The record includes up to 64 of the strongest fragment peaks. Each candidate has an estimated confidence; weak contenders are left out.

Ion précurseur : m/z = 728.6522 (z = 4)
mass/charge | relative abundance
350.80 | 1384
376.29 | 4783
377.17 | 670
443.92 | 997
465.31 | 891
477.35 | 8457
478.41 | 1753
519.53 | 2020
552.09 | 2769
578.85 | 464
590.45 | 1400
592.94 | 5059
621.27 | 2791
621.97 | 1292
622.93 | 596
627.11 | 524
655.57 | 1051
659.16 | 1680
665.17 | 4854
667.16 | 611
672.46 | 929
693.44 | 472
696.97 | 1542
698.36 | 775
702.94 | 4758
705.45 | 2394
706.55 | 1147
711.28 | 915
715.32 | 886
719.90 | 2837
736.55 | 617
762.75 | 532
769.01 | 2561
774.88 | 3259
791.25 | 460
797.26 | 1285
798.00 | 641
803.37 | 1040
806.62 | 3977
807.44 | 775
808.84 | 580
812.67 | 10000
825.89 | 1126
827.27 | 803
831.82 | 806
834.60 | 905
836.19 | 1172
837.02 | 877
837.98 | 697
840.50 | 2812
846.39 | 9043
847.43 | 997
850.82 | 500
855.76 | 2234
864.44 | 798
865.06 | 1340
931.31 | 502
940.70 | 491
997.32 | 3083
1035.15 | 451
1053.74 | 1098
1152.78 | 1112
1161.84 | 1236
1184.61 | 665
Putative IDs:
1. (tmt)-K(tmt)IWC(triox)FGPDGTGPNILTDITK(tmt) (prob. 90%)
Calculated mass: 2910.5770 Da | Backbone bonds with an ion: 12 of 19 | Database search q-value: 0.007 | Protein match: Elongation factor 2 (EEF2, P13639) | Residues: 648-667 | Species: Homo sapiens | Residues the ladder does not order: K1-I2, P7-N13
Peak labels:
m/z 350.80: b2^2
m/z 376.29: y1
m/z 377.17: y1 M+1
m/z 443.92: b3^2
m/z 477.35: y2
m/z 478.41: y2 M+1
m/z 519.53: b4^2
m/z 590.45: y3
m/z 592.94: b5^2
m/z 621.27: b6^2
m/z 672.46: a2
m/z 705.45: y4
m/z 706.55: y4 M+1
m/z 806.62: b10^2 or y5
m/z 836.19: y14^2
m/z 864.44: y15^2
m/z 940.70: b13^2
m/z 997.32: b14^2
m/z 1053.74: b15^2
m/z 1152.78: b17-H2O^2
m/z 1161.84: b17^2
m/z 1184.61: b5

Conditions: The sample is from Homo sapiens. Experimental condition: fraction: 5. Proteolysis: trypsin. Measured on Orbitrap Fusion Lumos (CID). Fragment masses are of low resolution, good to about 0.5 m/z.